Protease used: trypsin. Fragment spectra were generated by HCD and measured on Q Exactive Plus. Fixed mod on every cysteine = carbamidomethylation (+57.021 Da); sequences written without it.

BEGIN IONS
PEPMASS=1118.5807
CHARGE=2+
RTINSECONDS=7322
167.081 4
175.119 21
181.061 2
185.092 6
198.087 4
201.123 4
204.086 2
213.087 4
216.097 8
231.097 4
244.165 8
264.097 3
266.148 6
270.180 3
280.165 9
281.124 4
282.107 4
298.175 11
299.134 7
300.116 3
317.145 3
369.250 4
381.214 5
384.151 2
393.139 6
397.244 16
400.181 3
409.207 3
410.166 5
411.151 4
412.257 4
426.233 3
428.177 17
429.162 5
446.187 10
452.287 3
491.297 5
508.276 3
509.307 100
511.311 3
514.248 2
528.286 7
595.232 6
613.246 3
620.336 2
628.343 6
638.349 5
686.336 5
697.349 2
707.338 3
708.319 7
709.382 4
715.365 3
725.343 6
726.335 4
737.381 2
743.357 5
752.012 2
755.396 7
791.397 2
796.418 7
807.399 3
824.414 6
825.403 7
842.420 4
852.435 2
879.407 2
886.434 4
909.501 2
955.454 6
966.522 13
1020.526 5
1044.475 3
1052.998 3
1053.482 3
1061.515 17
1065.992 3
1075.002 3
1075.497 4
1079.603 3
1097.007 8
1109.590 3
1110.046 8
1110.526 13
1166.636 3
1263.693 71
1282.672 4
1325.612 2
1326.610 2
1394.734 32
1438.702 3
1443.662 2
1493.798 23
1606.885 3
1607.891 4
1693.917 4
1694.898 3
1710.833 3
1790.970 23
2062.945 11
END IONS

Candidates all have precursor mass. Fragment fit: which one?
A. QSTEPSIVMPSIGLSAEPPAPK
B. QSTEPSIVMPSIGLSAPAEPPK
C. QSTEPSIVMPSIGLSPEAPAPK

It is A, QSTEPSIVMPSIGLSAEPPAPK. Ion types: b and y; matched: 21 for A, 19 for B and 19 for C.

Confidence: almost certain, 99%
Assigned peaks: {"509.307": "y5", "1263.693": "y13", "1394.734": "y14", "1493.798": "y15", "1790.970": "y18", "428.177": "b4-H2O", "397.244": "PSIV internal", "966.522": "y10", "298.175": "y3-NH3", "446.187": "b4", "216.097": "b2", "244.165": "y2", "796.418": "y8", "299.134": "b3-H2O", "528.286": "PSIVM internal", "825.403": "b8-NH3", "725.343": "b7-H2O", "266.148": "PPA internal", "824.414": "b8-H2O", "955.454": "b9-H2O", "185.092": "PS internal", "638.349": "y6", "429.162": "b4-NH3", "743.357": "b7", "198.087": "b2-H2O", "412.257": "y4", "842.420": "b8", "726.335": "b7-NH3", "1693.917": "y17", "1607.891": "y16 13C", "201.123": "SI internal", "167.081": "PS-H2O internal", "231.097": "TE internal", "709.382": "y7", "213.087": "TE-H2O internal", "300.116": "b3-NH3", "613.246": "b6-NH3", "317.145": "b3", "1166.636": "y12", "1053.482": "b10-NH3", "1606.885": "y16", "715.365": "a7", "1079.603": "y11", "1710.833": "b17-NH3", "909.501": "y9", "620.336": "y6-H2O"}